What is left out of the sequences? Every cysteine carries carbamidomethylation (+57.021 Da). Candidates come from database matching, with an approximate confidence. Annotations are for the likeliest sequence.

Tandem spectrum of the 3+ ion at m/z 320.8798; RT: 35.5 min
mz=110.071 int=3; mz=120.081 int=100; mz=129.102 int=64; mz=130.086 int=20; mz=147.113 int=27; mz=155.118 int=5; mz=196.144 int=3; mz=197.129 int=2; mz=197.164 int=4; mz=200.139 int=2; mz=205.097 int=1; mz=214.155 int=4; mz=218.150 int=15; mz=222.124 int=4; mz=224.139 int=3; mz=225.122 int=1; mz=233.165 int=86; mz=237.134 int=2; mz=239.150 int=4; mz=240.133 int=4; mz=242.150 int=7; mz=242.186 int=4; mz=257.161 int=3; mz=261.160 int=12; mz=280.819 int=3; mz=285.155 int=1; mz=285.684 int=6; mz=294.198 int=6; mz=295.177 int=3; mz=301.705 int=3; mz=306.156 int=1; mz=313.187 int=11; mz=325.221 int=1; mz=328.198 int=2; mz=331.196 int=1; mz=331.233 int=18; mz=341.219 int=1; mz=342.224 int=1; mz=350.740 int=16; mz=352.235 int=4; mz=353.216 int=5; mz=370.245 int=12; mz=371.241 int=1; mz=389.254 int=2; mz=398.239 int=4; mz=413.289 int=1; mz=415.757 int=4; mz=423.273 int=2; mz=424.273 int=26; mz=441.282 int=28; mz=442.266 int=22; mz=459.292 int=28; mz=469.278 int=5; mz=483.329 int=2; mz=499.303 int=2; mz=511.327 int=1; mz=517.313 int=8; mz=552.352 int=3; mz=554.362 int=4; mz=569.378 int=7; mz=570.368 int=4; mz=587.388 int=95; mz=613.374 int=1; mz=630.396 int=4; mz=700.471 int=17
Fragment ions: 147.113: y1 | 218.150: y2 | 331.233: y3 | 459.292: y4 | 587.388: y5 | 294.198: y5(2+) | 700.471: y6 | 350.740: y6(2+) | 424.273: y7(2+) | 261.160: b2 | 630.396: b5 | 129.102: y1-H2O | 130.086: y1-NH3 | 200.139: y2-H2O | 441.282: y4-H2O | 442.266: y4-NH3 | 285.684: y5-NH3(2+) | 342.224: y6-NH3(2+) | 415.757: y7-NH3(2+) | 613.374: b5-NH3 | 233.165: a2 | 214.155: int QL-CO | 242.150: int QL | 242.186: int IK | 257.161: int KQ | 313.187: int QLA | 370.245: int IKQ | 389.254: int FIK | 483.329: int IKQL | 517.313: int FIKQ | 120.081: immonium F
Candidate peptides:
#1 IFIKQLAK: 99%
Modified residues: none | Molecular formula: C47H81N11O10 | Explained intensity: 87% | Bond coverage: 7 of 7 | Protein's organism: Homo sapiens | Observed mass: 959.618 Da | Residues the ladder does not order: none

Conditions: Material from Homo sapiens was analysed. The protease here was trypsin. The experiment used HCD for fragmentation.